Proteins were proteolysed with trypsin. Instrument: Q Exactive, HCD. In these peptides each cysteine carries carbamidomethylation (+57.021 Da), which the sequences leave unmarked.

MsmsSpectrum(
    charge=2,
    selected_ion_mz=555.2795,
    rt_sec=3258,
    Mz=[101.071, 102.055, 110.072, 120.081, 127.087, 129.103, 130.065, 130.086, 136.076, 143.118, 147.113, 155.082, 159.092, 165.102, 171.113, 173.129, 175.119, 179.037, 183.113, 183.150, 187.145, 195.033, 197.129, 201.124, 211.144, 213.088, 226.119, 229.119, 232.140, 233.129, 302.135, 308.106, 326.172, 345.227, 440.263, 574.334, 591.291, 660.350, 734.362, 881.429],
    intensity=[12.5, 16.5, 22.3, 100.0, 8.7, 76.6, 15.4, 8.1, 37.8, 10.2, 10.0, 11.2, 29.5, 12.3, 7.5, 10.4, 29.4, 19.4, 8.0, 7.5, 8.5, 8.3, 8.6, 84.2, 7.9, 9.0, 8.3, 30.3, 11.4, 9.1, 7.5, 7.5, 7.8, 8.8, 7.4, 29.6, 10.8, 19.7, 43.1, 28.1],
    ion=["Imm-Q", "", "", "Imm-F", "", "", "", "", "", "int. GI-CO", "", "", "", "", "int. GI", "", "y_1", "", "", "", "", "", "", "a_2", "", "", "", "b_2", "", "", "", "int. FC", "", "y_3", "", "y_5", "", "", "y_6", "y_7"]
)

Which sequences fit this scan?
DLFCTQGIR
Match confidence: 0.98
Other contenders: -